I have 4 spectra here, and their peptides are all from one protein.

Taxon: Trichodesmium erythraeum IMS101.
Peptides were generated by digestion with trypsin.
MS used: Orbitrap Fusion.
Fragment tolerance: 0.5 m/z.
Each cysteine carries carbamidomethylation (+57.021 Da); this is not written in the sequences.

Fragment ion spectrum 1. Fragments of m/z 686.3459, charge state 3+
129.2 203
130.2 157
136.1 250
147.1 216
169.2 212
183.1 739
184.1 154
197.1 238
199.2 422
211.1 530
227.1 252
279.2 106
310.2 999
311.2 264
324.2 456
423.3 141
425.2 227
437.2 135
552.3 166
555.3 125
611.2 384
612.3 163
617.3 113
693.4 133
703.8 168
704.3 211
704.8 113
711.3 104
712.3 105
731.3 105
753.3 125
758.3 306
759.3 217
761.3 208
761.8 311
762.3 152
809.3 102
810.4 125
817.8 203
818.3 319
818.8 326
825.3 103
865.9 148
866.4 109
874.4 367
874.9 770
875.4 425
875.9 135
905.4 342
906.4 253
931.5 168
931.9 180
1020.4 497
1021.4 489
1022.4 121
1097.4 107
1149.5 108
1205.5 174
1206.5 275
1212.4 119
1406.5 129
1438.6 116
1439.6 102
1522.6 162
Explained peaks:
310.2 y2 or b3
1020.4 y8
611.2 y5
874.4 y15++ or b16++
905.4 y7
818.3 y14++
761.8 y13++
758.3 y6
906.4 y7 iso1
136.1 imm. Y
197.1 b2
425.2 y3
147.1 y1
169.2 a2
704.3 y12++
129.2 y1-H2O
1205.5 y10
612.3 y5 iso1
423.3 b4
1406.5 y12
Top candidate: VPILLDSNGKDFFGEDYK
Estimated probability: 99%

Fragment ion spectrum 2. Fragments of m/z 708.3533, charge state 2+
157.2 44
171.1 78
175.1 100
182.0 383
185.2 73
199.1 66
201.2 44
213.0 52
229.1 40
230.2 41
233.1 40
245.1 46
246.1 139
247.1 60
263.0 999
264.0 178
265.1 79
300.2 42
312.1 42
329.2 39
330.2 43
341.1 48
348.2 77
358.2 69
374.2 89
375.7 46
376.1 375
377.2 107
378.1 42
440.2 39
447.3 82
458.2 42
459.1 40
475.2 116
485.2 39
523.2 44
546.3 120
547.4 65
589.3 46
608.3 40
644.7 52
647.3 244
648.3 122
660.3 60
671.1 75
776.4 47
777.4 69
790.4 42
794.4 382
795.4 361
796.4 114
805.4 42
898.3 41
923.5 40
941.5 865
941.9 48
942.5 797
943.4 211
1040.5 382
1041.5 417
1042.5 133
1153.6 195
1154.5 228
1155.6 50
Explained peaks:
263.0 b2
941.5 y9
1040.5 y10
794.4 y8
376.1 b3
647.3 y7
1153.6 y11
246.1 y2
1042.5 b9
648.3 y7 iso1
546.3 y6
475.2 b4 or y5
377.2 b3 iso1
175.1 y1
374.2 y4
447.3 a4
348.2 a3
777.4 y8-NH3
358.2 b3-H2O
776.4 y8-H2O
245.1 b2-H2O
157.2 y1-H2O
458.2 y5-NH3
300.2 y3-NH3
229.1 y2-NH3
Top candidate: DM[+15.9949]IVFFTATGAAR
Estimated probability: 99%

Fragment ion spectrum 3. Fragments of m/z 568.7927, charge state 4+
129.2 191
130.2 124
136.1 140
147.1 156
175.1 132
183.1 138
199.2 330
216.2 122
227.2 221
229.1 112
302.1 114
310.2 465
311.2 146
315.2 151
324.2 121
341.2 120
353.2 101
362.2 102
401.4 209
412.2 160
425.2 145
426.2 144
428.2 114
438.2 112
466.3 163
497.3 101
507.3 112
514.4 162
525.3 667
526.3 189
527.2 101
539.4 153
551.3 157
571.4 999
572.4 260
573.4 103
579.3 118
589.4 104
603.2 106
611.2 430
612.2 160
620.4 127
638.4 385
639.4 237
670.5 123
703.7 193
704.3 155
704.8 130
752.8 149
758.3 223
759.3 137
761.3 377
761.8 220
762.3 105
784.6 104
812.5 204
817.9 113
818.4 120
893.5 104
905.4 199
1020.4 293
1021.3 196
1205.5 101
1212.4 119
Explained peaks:
525.3 b5
310.2 y2
611.2 y5
638.4 b6
761.3 y13++
199.2 b2-NH3
1020.4 y8
758.3 y6
905.4 y7
1021.3 y8 iso1
526.3 b5 iso1
412.2 b4
612.2 y5 iso1
147.1 y1
704.3 y12++
315.2 b3
425.2 y3
136.1 imm. Y
759.3 y6 iso1
620.4 b6-H2O
216.2 b2
818.4 y14++
507.3 b5-H2O
603.2 y10++
1205.5 y10
497.3 a5
Top candidate: SKVPILLDSNGKDFFGEDYK
Estimated probability: 99%

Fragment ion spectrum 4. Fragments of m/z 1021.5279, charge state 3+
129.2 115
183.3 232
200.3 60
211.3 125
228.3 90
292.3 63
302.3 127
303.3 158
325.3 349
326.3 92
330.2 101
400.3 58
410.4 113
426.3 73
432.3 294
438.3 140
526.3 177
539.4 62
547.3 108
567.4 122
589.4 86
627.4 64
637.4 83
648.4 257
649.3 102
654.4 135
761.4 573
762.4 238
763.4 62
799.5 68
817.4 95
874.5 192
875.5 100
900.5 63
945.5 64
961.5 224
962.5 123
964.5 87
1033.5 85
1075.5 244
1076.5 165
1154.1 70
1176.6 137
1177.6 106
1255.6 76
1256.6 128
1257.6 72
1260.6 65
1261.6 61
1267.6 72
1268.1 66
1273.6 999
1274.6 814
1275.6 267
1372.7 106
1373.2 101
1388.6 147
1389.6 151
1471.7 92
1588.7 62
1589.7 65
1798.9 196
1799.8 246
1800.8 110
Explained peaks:
1273.6 y11
1274.6 y11 iso1
761.4 y6
432.3 y3
648.4 y5
1799.8 y16 iso1
1075.5 y9
762.4 y6 iso1
961.5 y8
1798.9 y16
874.5 y7
1076.5 y9 iso1
303.3 y2
1389.6 y12 iso1
1388.6 y12
1176.6 y10
1256.6 y11-NH3
962.5 y8 iso1
547.3 y4
1177.6 y10 iso1
649.3 y5 iso1
875.5 y7 iso1
1255.6 y11-H2O
1267.6 y22++
1257.6 y11-NH3 iso1
1154.1 y20++
1589.7 y14 iso1
627.4 b6-NH3
945.5 a9
292.3 a3
900.5 y16++
1588.7 y14
Top candidate: ATFPINIESYKPLSLDPTNSILTDEQR
Estimated probability: 99%

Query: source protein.
Transketolase-like (Tery_0721, Q118C1).

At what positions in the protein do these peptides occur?
ATFPINIESYKPLSLDPTNSILTDEQR (6-32), DMIVFFTATGAAR (44-56), SKVPILLDSNGKDFFGEDYK (486-505), VPILLDSNGKDFFGEDYK (488-505).

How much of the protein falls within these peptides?
They cover 9% of the protein, 60 of its 636 residues.